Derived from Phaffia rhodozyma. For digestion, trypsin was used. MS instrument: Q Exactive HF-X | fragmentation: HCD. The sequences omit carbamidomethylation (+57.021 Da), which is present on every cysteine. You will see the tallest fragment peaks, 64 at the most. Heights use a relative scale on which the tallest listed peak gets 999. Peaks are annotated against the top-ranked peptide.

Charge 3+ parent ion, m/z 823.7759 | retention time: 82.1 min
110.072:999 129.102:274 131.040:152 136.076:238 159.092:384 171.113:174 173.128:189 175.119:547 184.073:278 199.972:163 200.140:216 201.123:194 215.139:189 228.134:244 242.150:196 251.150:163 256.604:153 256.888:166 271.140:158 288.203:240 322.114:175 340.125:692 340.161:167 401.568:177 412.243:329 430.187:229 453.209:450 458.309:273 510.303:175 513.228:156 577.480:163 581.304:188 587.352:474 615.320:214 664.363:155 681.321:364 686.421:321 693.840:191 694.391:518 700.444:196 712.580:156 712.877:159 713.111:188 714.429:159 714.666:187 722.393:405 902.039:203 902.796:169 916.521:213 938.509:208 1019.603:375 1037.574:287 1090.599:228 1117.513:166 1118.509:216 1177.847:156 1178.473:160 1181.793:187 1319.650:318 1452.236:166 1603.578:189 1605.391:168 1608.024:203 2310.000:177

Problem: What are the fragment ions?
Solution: y1 +R at 175.119, y2 +L at 288.203, y4 +GI at 458.309, y5 +K(+114.04) at 700.444, y7 +SE at 916.521, y11 at 1319.650, b2 +LQ at 242.150, b5 +TTH at 581.304, b6 +I at 694.391, b8 +PF at 938.509, b9 +V at 1037.574, internal TTH at 340.161, imm(H) at 110.072

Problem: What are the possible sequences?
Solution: LQTTHIPFVLNDSSSEK(+114.04)GILR (high, 99%)

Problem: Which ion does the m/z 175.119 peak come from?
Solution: The identity of the m/z 175.119 peak is y1: the last residue (R), charge 1+.

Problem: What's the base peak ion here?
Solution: Peak m/z 110.072 -> imm(H): the immonium ion of histidine.